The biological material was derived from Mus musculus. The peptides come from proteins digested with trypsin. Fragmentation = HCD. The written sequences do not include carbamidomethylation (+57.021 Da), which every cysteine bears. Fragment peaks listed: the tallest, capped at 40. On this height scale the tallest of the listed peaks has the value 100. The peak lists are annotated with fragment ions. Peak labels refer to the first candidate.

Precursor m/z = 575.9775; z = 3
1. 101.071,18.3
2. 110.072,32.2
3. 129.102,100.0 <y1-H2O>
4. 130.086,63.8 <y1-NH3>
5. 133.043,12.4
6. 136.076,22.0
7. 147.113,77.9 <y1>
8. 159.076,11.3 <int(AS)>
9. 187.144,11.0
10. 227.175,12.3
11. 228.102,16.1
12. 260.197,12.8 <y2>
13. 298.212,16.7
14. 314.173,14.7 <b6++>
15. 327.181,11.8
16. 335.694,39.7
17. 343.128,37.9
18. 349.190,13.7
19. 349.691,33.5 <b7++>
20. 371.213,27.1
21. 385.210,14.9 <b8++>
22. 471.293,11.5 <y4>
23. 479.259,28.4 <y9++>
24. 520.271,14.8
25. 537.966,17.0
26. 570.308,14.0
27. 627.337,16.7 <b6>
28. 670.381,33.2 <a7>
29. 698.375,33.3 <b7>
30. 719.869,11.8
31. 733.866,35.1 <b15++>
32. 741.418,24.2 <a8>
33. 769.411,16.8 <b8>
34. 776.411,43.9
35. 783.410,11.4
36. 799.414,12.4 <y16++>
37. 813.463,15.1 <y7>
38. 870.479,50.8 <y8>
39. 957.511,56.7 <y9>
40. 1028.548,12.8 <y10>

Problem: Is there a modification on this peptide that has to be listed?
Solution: None.

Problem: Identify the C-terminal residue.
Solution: Lysine, symbol K.

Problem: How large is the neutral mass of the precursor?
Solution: 1724.911 Da, where the mass equals 3 times (m/z − 1.00728).

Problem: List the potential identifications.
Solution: KRMGPGAASGGERPNLK
Reliability: confident
Other contenders: none found

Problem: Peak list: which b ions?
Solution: b6, b7, b8 and b15.

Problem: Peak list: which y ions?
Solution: y1, y2, y4, y7, y8, y9, y10 and y16.